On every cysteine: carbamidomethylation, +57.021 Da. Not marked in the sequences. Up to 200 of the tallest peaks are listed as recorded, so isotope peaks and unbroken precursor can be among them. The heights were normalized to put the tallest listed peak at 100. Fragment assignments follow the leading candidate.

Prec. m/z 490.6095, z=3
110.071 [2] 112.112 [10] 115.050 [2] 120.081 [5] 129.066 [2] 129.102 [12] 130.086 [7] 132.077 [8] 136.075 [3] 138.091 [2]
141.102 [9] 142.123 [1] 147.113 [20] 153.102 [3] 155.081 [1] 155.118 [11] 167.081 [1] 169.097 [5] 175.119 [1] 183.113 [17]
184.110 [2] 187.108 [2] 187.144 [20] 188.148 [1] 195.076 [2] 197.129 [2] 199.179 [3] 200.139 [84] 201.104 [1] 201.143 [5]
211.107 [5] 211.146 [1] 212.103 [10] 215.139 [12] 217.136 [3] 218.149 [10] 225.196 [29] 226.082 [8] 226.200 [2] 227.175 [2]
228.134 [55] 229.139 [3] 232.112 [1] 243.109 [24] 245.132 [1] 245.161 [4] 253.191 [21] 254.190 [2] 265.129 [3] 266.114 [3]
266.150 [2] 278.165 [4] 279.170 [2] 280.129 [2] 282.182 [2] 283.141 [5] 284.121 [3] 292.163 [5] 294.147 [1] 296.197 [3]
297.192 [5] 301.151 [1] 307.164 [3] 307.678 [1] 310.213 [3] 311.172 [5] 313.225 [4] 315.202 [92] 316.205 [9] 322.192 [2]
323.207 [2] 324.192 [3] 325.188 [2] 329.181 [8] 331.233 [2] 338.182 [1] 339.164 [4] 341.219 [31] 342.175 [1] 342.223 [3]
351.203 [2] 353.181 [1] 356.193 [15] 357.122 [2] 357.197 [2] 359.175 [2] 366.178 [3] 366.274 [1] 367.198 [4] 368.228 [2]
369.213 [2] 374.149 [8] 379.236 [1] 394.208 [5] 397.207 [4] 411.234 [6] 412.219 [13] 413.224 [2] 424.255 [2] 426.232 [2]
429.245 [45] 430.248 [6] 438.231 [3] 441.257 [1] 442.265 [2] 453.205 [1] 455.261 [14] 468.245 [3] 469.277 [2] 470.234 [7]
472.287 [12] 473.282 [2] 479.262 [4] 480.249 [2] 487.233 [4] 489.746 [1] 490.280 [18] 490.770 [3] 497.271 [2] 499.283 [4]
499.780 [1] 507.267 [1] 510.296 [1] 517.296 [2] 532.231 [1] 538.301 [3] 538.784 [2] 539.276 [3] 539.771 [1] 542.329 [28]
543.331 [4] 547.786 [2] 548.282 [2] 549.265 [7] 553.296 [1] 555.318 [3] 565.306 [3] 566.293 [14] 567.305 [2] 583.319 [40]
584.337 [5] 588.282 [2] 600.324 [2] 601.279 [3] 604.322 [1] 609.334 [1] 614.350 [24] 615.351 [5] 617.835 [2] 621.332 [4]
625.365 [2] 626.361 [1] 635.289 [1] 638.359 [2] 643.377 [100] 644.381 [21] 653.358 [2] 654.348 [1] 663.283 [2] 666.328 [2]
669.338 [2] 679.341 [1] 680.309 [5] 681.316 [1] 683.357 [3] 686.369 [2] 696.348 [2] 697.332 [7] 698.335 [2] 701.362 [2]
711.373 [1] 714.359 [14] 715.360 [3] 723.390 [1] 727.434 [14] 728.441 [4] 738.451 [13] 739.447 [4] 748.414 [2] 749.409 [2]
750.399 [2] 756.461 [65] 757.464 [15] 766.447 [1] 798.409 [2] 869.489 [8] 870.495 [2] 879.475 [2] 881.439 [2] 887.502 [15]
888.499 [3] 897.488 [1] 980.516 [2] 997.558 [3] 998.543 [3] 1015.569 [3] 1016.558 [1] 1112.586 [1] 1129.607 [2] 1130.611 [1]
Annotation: y1-H2O 129.102, y1-NH3 130.086, internal-PA-CO 141.102, y1 147.113, internal-PA 169.097, internal-NP-CO 184.110, internal-LT-CO 187.144, internal-LT-CO M+1 188.148, internal-LT-H2O 197.129, internal-LI-CO 199.179, a2 200.139, a2 M+1 201.143, b2-NH3 211.107, internal-NP 212.103, internal-LT 215.139, internal-ML-CO 217.136, y2 218.149, internal-LI 227.175, b2 228.134, b2 M+1 229.139, internal-NQ 243.109, internal-ML 245.132, internal-NPA 283.141, y3-H2O 297.192, internal-TIN-H2O 311.172, a3 313.225, y3 315.202, y3 M+1 316.205, y6 2+ 322.192, b3-H2O 323.207, b3-NH3 324.192, internal-INP 325.188, internal-TIN 329.181, b3 341.219, b3 M+1 342.223, internal-INQ 356.193, internal-INQ M+1 357.197, internal-NQM 374.149, y4-H2O 411.234, y4-NH3 412.219, y4-NH3 M+1 413.224, internal-TINP 426.232, y4 429.245, y4 M+1 430.248, b4-NH3 438.231, internal-LTIN 442.265, b4 455.261, internal-LINQ 469.277, internal-INQM 487.233, y9-H2O 2+ 499.283, y5 542.329, y5 M+1 543.331, y10 2+ 565.306, b5-NH3 566.293, b5 583.319, y6-H2O 625.365, y6 643.377, y6 M+1 644.381, a6 686.369, b6-H2O 696.348, b6-NH3 697.332, b6-NH3 M+1 698.335, b6 714.359, b6 M+1 715.360, y7-H2O 738.451, y7-H2O M+1 739.447, y7 756.461, y7 M+1 757.464, y8-H2O 869.489, y8-H2O M+1 870.495, y8 887.502, y8 M+1 888.499, y9-H2O 997.558, y9 1015.569, y10-NH3 1112.586, y10 1129.607, y10 M+1 1130.611
Call: NLINQMLTINPAK
Certainty: firm
Formula: C64H112N18O19S; Theoretical neutral mass: 1468.8072 Da; Precursor error: -0.3 ppm; Share of listed intensity explained: 70%; Bonds covered: 11 of 12; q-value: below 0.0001; Measured neutral mass: 1468.807 Da; Order taken from the database: N1-L2

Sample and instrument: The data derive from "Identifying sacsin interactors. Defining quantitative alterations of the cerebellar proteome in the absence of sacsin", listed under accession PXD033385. The study covers Homo sapiens and Mus musculus. Recorded for this sample: strain: C57BL/6; material: cerebellum; genotype: Sacs knockout; extract: whole tissue lysate (8 M urea); method: Orbitrap Exploris 480. The proteins had been digested by trypsin. Fragmentation by HCD.